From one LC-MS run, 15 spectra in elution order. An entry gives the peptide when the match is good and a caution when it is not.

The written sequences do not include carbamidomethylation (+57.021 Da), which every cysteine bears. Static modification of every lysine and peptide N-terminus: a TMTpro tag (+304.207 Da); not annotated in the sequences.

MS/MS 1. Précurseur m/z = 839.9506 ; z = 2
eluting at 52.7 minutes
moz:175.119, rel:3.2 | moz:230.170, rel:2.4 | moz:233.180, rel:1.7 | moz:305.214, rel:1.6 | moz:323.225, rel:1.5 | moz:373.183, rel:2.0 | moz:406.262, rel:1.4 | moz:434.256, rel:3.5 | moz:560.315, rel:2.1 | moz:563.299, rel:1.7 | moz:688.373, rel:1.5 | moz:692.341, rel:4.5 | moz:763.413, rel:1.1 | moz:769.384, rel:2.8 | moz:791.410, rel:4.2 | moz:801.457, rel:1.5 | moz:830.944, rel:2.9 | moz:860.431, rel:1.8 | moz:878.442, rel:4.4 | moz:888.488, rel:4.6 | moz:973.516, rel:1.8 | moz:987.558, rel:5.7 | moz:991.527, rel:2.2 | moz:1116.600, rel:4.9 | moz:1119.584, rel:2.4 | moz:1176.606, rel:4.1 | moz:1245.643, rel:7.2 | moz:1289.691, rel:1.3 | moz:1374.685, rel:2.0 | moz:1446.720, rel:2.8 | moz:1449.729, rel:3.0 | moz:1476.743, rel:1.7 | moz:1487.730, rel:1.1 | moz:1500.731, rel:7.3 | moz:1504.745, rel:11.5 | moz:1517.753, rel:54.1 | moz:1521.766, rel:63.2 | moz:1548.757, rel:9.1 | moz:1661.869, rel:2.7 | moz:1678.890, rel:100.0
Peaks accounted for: 175.119 = y1; 305.214 = intact tag; 373.183 = y3-NH3; 406.262 = a1; 434.256 = b1; 560.315 = y5; 563.299 = b2; 688.373 = y6; 692.341 = b3; 763.413 = a4; 791.410 = b4; 801.457 = y7; 830.944 = precursor-H2O++; 860.431 = b5-H2O; 878.442 = b5; 888.488 = y8; 973.516 = b6-H2O; 987.558 = y9; 991.527 = b6; 1116.600 = y10; 1119.584 = b7; 1176.606 = b8; 1245.643 = y11; 1289.691 = b9; 1678.890 = precursor
Call: EEEVSLQGINTR (high, 99%)

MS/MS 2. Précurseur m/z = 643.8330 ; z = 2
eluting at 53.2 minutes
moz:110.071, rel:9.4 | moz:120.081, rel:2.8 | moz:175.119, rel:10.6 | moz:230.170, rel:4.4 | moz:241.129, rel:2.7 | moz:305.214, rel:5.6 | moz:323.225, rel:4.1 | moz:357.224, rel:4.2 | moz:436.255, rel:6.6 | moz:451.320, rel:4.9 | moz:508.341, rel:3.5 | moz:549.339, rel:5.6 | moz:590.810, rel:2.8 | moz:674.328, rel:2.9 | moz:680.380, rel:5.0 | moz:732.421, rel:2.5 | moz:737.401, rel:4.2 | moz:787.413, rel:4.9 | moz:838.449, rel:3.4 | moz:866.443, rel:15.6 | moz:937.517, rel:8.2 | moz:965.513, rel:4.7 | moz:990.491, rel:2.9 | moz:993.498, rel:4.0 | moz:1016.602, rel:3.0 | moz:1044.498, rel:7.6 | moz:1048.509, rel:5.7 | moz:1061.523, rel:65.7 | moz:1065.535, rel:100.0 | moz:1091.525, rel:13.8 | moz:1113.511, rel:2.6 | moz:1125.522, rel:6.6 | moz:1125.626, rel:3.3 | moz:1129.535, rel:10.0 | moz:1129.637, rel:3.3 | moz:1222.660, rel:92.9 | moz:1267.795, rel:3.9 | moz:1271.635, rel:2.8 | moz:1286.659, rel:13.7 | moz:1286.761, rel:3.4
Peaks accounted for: 175.119 = y1; 305.214 = intact tag; 357.224 = y3-CH4SO; 436.255 = b1; 549.339 = b2; 674.328 = y6-CH4SO; 680.380 = b3; 737.401 = b4; 787.413 = y7-CH4SO; 838.449 = a5; 866.443 = b5; 937.517 = a6; 965.513 = b6; 1286.659 = precursor
Call: MLMGEVM(+15.99)R (fairly high, 90%)

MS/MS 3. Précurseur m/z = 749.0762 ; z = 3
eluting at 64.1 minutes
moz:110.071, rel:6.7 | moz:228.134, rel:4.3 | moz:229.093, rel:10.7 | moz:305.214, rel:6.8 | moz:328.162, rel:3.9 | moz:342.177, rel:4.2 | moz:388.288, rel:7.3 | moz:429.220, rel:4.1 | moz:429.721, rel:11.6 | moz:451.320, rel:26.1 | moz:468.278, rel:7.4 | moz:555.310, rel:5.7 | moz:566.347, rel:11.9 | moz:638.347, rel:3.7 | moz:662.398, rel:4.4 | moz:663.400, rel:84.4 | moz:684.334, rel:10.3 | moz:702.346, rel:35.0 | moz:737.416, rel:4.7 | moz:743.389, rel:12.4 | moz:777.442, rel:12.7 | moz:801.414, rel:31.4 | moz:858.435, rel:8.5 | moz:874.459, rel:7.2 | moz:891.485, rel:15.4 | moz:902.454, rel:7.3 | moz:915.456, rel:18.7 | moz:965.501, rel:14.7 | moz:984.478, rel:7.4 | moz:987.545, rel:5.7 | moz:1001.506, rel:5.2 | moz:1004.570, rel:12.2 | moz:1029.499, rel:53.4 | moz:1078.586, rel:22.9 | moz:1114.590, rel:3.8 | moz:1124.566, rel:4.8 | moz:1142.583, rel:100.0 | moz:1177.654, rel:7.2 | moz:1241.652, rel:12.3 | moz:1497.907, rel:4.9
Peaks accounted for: 228.134 = int(NL); 229.093 = int(NN); 305.214 = intact tag; 328.162 = int(VGGN); 342.177 = int(INN); 451.320 = y1; 468.278 = b1; 555.310 = b2; 566.347 = y2; 638.347 = b3-CH4SO; 663.400 = y3; 684.334 = b3-H2O; 702.346 = b3; 737.416 = b4-CH4SO; 777.442 = y4; 801.414 = b4; 858.435 = b5; 874.459 = y5-NH3; 891.485 = y5; 915.456 = b6; 965.501 = b7-CH4SO; 987.545 = y6-NH3; 1001.506 = a7; 1004.570 = y6; 1029.499 = b7; 1078.586 = b8-CH4SO; 1114.590 = a8; 1124.566 = b8-H2O; 1142.583 = b8; 1177.654 = b9-CH4SO; 1241.652 = b9
Call: YSM(+15.99)VGGNLVINNPDK (high, 99%)

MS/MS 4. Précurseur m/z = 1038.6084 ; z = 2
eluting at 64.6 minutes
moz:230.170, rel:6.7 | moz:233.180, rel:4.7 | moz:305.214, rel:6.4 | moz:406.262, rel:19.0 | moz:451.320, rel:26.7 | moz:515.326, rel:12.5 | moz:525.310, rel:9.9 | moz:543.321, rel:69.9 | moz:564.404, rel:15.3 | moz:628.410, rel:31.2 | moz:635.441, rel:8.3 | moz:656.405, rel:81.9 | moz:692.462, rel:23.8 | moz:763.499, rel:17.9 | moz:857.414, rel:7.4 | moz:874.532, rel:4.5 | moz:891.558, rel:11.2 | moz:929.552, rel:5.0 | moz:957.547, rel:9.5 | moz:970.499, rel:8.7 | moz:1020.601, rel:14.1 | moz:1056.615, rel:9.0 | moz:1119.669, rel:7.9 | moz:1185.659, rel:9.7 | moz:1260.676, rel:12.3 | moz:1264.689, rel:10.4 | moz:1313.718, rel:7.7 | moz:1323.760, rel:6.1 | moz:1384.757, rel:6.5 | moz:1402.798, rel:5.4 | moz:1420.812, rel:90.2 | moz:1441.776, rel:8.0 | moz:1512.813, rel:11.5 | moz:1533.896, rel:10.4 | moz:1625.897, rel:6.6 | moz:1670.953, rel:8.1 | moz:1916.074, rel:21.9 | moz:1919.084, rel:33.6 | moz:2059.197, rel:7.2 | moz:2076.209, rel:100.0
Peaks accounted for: 305.214 = intact tag; 406.262 = b1; 451.320 = y1; 515.326 = a2; 525.310 = b2-H2O; 543.321 = b2; 564.404 = y2; 628.410 = a3; 635.441 = y3; 656.405 = b3; 692.462 = y4; 763.499 = y5; 874.532 = y6-NH3; 891.558 = y6; 929.552 = a6; 957.547 = b6; 1020.601 = y7; 1056.615 = b7; 1119.669 = y8; 1185.659 = b8; 1313.718 = b9; 1323.760 = y10; 1384.757 = b10; 1402.798 = y11-H2O; 1420.812 = y11; 1441.776 = b11; 1512.813 = b12; 1533.896 = y12; 1625.897 = b13; 1670.953 = y13; 2076.209 = precursor
Call: THLPGFVEQAGALK (high, 99%)

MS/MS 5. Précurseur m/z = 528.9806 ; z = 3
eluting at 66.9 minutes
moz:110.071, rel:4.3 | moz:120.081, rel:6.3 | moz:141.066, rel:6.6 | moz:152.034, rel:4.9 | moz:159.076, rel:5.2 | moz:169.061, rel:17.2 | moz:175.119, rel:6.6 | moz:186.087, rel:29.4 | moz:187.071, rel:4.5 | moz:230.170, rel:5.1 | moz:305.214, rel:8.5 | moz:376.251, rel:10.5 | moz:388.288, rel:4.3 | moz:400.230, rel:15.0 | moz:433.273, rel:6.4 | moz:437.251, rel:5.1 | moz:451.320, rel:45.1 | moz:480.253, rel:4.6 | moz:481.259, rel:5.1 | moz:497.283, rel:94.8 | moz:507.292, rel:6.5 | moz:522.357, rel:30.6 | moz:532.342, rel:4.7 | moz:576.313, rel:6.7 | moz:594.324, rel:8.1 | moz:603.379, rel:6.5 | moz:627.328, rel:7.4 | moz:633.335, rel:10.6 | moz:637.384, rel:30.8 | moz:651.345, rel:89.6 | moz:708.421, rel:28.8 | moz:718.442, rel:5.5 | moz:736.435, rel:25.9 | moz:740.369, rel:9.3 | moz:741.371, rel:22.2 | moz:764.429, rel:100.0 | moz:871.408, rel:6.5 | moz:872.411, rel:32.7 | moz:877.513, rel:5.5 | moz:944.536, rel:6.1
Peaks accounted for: 305.214 = intact tag; 451.320 = y1; 633.335 = b3-H2O; 651.345 = b3; 708.421 = y3; 736.435 = a4; 764.429 = b4; 877.513 = b5
Call: SVCLLEQK (fairly high, 90%)

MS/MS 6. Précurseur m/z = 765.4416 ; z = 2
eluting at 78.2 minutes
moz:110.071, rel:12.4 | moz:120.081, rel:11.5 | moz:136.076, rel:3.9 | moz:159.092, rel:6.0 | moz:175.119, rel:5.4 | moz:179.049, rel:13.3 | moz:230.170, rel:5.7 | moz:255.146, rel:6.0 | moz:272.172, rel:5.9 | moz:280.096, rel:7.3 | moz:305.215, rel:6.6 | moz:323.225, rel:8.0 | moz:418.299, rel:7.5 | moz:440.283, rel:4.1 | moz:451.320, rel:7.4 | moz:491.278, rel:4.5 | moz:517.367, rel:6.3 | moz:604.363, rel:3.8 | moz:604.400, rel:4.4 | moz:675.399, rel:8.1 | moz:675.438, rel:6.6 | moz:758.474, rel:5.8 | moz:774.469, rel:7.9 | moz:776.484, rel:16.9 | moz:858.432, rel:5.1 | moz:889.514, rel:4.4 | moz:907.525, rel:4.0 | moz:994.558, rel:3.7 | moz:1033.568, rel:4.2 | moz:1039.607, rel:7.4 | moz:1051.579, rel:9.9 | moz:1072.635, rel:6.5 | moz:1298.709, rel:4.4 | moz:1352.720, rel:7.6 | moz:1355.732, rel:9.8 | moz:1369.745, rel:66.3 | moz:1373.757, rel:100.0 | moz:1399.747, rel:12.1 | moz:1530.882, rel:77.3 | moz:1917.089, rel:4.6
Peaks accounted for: 159.092 = Imm-W; 175.119 = y1; 255.146 = y2-NH3; 272.172 = y2; 305.215 = intact tag; 491.278 = b2; 604.363 = b3; 675.399 = b4; 774.469 = b5; 1039.607 = y9; 1072.635 = b8
Call: GEIAVNALWPR (fairly high, 90%)

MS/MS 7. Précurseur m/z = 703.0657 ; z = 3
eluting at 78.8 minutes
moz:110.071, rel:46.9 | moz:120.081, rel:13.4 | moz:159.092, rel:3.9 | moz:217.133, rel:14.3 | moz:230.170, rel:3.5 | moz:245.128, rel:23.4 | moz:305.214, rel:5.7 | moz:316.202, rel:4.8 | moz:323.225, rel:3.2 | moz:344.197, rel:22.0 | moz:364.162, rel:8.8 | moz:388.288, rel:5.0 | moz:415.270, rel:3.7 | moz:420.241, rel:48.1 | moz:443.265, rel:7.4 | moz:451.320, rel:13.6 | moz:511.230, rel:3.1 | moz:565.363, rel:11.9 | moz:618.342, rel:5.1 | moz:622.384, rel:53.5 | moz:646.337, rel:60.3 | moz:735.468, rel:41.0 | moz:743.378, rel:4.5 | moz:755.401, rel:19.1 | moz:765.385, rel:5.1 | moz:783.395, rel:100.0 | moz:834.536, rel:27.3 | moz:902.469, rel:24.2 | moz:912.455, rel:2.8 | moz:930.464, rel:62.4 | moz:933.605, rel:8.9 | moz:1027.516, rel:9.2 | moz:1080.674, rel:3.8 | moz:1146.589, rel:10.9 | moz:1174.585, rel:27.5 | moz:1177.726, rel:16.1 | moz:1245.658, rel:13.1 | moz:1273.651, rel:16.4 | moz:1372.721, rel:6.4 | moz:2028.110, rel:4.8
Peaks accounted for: 110.071 = Imm-H; 120.081 = Imm-F; 217.133 = int(FP-CO); 245.128 = int(FP); 305.214 = intact tag; 344.197 = int(PFV); 364.162 = int(PEH); 420.241 = b1; 443.265 = int(PFVV); 451.320 = y1; 511.230 = int(PEHF); 565.363 = y2; 618.342 = a3; 622.384 = y3; 646.337 = b3; 735.468 = y4; 755.401 = a4; 765.385 = b4-H2O; 783.395 = b4; 834.536 = y5; 902.469 = a5; 912.455 = b5-H2O; 930.464 = b5; 933.605 = y6; 1027.516 = b6; 1080.674 = y7; 1146.589 = a7; 1174.585 = b7; 1177.726 = y8; 1245.658 = a8; 1273.651 = b8; 1372.721 = b9
Call: DPEHFPFVVLGNK (high, 99%)

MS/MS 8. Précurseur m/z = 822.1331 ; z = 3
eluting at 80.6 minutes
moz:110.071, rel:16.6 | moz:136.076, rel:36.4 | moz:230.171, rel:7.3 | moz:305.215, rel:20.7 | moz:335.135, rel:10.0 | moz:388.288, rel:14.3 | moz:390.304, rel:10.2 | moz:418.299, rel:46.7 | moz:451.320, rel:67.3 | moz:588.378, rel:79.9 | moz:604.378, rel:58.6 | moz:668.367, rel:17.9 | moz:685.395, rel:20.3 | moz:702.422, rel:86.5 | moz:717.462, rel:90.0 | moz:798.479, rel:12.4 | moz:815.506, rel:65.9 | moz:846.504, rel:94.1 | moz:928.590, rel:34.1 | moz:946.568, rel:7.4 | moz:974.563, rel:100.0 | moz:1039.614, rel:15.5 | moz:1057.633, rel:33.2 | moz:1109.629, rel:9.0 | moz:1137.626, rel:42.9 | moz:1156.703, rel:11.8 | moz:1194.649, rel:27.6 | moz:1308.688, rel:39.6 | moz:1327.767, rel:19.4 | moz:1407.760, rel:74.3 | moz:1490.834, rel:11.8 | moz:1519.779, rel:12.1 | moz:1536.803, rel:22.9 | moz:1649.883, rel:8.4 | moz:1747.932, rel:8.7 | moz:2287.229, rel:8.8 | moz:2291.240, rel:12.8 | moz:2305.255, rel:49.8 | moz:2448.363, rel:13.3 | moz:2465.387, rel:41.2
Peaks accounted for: 110.071 = Imm-H; 136.076 = Imm-Y; 305.215 = intact tag; 335.135 = int(YGN); 390.304 = a1; 418.299 = b1; 451.320 = y1; 588.378 = y2; 604.378 = b2; 685.395 = y3-NH3; 702.422 = y3; 717.462 = b3; 798.479 = y4-NH3; 815.506 = y4; 846.504 = b4; 928.590 = y5; 946.568 = a5; 974.563 = b5; 1039.614 = y6-H2O; 1057.633 = y6; 1109.629 = a6; 1137.626 = b6; 1156.703 = y7; 1194.649 = b7; 1308.688 = b8; 1327.767 = y9; 1407.760 = b9; 1490.834 = y10; 1519.779 = b10-NH3; 1536.803 = b10; 1649.883 = b11; 1747.932 = y12
Call: LWIEQYGNVEIINHK (high, 99%)

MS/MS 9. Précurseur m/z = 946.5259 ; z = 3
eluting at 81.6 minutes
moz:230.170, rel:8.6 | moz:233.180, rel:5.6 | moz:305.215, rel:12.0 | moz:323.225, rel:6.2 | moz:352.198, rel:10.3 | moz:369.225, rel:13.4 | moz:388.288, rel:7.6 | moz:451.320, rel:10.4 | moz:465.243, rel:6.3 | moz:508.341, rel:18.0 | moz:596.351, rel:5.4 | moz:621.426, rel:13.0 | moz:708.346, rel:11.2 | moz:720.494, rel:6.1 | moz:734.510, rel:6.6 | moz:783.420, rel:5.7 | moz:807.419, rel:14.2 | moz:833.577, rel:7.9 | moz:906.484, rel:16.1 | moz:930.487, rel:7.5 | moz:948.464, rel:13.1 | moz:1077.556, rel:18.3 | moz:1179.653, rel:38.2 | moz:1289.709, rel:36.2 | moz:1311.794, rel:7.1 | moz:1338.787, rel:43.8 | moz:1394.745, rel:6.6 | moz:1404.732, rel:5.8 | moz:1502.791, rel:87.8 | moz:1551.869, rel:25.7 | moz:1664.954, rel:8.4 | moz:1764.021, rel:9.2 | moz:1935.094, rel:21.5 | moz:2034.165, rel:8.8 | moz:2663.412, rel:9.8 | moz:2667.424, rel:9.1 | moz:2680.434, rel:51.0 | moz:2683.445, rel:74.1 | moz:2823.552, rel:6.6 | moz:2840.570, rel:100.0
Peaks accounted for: 305.215 = intact tag; 352.198 = y3-NH3; 369.225 = y3; 465.243 = b1; 596.351 = y5; 2663.412 = b18
Call: CQNVVKPDIVFFGENLPPR (low, 60%); alternatively anything else (low, 40%)

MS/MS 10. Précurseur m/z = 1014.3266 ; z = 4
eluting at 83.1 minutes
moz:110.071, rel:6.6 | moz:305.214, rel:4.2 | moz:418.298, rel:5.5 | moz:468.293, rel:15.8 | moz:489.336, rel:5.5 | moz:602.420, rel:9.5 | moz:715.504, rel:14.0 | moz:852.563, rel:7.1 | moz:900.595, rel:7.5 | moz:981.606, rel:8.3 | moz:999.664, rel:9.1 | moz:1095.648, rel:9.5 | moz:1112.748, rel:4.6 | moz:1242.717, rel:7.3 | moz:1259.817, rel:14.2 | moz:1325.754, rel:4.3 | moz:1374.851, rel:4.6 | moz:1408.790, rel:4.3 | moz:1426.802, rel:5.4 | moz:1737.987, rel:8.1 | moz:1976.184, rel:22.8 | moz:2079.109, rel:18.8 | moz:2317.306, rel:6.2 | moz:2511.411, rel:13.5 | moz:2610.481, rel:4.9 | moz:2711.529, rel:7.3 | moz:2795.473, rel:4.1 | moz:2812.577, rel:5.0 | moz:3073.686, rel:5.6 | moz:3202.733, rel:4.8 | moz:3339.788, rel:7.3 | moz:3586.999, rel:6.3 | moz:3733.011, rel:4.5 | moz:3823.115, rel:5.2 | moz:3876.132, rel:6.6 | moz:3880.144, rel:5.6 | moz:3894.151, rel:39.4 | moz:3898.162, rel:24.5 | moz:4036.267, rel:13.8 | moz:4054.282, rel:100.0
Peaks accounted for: 110.071 = Imm-H; 305.214 = intact tag; 418.298 = b1; 468.293 = y4; 489.336 = b2; 602.420 = b3; 715.504 = b4; 852.563 = b5; 900.595 = y5; 981.606 = b6; 999.664 = y6; 1095.648 = b7; 1112.748 = y7; 1242.717 = b8; 1259.817 = y8; 1325.754 = b9-H2O; 1374.851 = y9; 1426.802 = b10-H2O; 1737.987 = y12; 1976.184 = b12; 2079.109 = y15; 2317.306 = b15; 2511.411 = y16; 2610.481 = y17; 2711.529 = y18; 2795.473 = b19; 2812.577 = y19; 3073.686 = y21; 3202.733 = y22; 3339.788 = y23; 3586.999 = b23; 3880.144 = b26; 4054.282 = precursor
Call: IAILHENFTTVKPEDAYEDFIVKPPVR (high, 99%)

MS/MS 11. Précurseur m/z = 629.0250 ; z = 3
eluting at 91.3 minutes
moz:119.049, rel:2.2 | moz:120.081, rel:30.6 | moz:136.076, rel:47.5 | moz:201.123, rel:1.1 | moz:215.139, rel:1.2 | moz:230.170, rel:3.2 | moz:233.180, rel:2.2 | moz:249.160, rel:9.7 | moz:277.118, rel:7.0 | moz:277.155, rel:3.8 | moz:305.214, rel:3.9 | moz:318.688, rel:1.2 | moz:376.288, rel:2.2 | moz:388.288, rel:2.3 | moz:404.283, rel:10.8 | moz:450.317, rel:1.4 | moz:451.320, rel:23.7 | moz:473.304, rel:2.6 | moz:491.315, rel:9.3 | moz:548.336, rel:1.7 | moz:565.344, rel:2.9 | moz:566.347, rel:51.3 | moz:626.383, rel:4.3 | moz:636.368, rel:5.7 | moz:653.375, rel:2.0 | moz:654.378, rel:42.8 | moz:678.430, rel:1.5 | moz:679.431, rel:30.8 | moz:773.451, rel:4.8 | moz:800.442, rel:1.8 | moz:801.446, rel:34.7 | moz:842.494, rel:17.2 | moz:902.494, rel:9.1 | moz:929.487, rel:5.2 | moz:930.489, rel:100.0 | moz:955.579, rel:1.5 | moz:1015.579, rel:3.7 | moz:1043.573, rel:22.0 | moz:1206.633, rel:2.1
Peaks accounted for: 120.081 = Imm-F; 136.076 = Imm-Y; 249.160 = int(IY-CO); 277.118 = int(FE); 277.155 = int(IY); 305.214 = intact tag; 376.288 = a1; 404.283 = b1; 451.320 = y1; 473.304 = b2-H2O; 491.315 = b2; 548.336 = y2-H2O; 566.347 = y2; 626.383 = a3; 636.368 = b3-H2O; 654.378 = b3; 679.431 = y3; 773.451 = a4; 801.446 = b4; 842.494 = y4; 902.494 = a5; 930.489 = b5; 955.579 = y5; 1015.579 = a6; 1043.573 = b6; 1206.633 = b7
Call: VSYFEIYLDK (high, 99%)

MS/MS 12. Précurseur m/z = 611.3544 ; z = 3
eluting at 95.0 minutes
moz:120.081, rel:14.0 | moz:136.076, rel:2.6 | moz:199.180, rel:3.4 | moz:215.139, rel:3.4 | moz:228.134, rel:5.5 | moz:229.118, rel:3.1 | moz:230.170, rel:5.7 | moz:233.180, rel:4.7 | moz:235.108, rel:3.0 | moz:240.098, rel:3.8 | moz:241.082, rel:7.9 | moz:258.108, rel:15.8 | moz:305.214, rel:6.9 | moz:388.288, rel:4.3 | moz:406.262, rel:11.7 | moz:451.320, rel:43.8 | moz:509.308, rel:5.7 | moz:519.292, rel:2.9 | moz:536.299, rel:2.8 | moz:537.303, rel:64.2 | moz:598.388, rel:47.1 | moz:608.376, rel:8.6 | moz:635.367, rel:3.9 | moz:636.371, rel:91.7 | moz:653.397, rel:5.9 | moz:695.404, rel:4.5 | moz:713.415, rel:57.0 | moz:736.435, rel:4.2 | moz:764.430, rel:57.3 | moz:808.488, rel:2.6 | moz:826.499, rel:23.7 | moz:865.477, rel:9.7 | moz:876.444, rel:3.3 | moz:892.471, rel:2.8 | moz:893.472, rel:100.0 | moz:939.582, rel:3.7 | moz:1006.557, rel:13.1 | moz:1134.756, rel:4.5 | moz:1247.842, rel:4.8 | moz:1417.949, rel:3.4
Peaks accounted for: 120.081 = Imm-F; 228.134 = int(VQ); 229.118 = int(LD); 240.098 = int(QE-H2O); 258.108 = int(QE); 305.214 = intact tag; 406.262 = b1; 451.320 = y1; 509.308 = a2; 519.292 = b2-H2O; 537.303 = b2; 598.388 = y2; 608.376 = a3; 636.371 = b3; 695.404 = y3-H2O; 713.415 = y3; 736.435 = a4; 764.430 = b4; 808.488 = y4-H2O; 826.499 = y4; 865.477 = a5; 876.444 = b5-NH3; 893.472 = b5; 939.582 = y5; 1006.557 = b6
Call: TMVQELLDFK (high, 99%)

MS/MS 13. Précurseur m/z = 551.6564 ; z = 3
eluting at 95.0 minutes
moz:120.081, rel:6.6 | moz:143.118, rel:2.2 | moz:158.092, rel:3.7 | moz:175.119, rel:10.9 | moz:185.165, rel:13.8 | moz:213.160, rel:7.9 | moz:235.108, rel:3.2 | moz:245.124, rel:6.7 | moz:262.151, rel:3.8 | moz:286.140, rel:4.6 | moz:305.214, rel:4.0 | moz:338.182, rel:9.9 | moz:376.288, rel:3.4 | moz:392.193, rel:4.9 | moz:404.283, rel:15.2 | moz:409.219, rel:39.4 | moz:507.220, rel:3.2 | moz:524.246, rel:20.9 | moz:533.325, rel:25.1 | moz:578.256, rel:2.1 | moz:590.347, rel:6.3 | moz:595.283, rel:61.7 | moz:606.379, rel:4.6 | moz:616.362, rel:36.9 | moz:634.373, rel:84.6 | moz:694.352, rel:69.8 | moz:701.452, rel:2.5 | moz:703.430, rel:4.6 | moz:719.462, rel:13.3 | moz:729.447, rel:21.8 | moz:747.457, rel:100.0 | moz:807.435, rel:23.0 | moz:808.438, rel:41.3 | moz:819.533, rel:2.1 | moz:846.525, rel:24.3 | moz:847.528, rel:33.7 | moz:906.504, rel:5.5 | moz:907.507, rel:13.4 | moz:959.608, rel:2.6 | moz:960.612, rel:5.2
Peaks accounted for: 120.081 = Imm-F; 158.092 = y1-NH3; 175.119 = y1; 185.165 = int(LV-CO); 213.160 = int(LV); 235.108 = int(FS); 245.124 = y2-NH3; 262.151 = y2; 286.140 = int(VAD); 305.214 = intact tag; 376.288 = a1; 392.193 = y3-NH3; 404.283 = b1; 409.219 = y3; 507.220 = y4-NH3; 524.246 = y4; 533.325 = b2; 578.256 = y5-NH3; 595.283 = y5; 606.379 = a3; 616.362 = b3-H2O; 634.373 = b3; 694.352 = y6; 719.462 = a4; 729.447 = b4-H2O; 747.457 = b4; 807.435 = y7; 846.525 = b5; 906.504 = y8; 959.608 = b6
Call: VETLVLVADFSR (high, 99%)

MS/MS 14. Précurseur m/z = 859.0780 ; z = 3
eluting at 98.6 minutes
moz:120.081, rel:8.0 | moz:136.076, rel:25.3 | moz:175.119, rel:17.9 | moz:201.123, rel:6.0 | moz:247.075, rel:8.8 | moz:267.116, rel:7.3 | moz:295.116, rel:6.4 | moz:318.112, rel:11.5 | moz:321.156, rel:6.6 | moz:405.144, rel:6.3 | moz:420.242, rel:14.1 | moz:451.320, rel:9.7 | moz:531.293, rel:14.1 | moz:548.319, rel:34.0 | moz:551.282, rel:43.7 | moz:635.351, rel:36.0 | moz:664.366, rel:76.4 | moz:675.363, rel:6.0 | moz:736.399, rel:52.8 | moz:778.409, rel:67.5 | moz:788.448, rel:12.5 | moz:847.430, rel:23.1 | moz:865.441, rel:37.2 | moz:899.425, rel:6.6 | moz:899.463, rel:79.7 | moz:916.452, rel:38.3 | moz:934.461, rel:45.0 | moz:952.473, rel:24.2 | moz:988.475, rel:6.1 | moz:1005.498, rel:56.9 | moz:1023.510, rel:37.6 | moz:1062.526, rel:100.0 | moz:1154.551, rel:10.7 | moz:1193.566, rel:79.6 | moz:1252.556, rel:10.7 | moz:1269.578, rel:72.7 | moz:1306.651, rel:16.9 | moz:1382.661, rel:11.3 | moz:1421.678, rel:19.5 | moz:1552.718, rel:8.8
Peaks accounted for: 136.076 = Imm-Y; 175.119 = y1; 247.075 = int(MD); 318.112 = int(AMD); 321.156 = y2-NH3; 405.144 = int(SAMD); 420.242 = b1; 531.293 = y4-NH3; 548.319 = y4; 551.282 = b2; 635.351 = y5; 664.366 = b3; 736.399 = y6; 778.409 = b4; 847.430 = b5-H2O; 865.441 = b5; 899.463 = y7; 934.461 = b6-H2O; 952.473 = b6; 1005.498 = b7-H2O; 1023.510 = b7; 1062.526 = y8; 1154.551 = b8; 1193.566 = y9; 1252.556 = b9-NH3; 1269.578 = b9; 1306.651 = y10; 1382.661 = b10; 1421.678 = y11; 1552.718 = y12
Call: DMLNSSAMDIMYYTSPLYR (high, 99%)

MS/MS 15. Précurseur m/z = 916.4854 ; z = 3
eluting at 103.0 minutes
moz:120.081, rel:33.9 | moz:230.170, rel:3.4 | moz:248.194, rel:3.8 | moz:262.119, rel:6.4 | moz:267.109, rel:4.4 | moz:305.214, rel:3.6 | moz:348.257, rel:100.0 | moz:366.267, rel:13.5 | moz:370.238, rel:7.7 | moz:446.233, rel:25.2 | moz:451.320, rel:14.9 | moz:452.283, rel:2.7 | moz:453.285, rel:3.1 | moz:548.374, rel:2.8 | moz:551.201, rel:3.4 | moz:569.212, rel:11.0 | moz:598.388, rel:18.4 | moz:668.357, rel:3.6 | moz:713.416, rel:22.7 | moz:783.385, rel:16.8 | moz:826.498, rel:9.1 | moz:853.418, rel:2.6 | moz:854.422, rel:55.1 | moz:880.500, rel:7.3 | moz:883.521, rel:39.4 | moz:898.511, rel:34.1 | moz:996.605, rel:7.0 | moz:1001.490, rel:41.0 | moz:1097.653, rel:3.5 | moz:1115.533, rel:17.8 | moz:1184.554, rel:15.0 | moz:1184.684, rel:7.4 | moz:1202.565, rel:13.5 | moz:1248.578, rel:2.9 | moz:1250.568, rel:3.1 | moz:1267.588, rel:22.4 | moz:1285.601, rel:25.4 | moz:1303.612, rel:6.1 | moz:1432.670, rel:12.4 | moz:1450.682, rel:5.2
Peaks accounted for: 120.081 = Imm-F; 262.119 = int(FN); 305.214 = intact tag; 451.320 = y1; 452.283 = b1; 598.388 = y2; 668.357 = b3; 713.416 = y3; 783.385 = b4; 826.498 = y4; 854.422 = b5; 883.521 = y5; 996.605 = y6; 1001.490 = b6; 1097.653 = y7; 1115.533 = b7; 1184.554 = b8-H2O; 1184.684 = y8; 1202.565 = b8; 1285.601 = b9-H2O; 1303.612 = b9; 1432.670 = b10-H2O; 1450.682 = b10
Call: FSEDAFNSTFISTIGIDFK (high, 99%)

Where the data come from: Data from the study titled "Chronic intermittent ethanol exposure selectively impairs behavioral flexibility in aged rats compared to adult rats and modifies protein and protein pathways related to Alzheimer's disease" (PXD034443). Sample from Rattus norvegicus. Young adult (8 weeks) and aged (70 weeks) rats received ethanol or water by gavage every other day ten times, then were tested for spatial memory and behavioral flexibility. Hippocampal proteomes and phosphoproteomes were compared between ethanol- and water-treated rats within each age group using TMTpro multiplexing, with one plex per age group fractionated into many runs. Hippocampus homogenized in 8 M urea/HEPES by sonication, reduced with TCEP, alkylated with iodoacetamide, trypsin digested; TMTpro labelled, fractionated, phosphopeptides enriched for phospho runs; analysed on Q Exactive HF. Experimental condition: material: hippocampus; time: aged (70 weeks old at start); tmt mix: ethanol gavage and water gavage rats; fraction: 10. Digestion was done with trypsin. Source instrument: Q Exactive HF.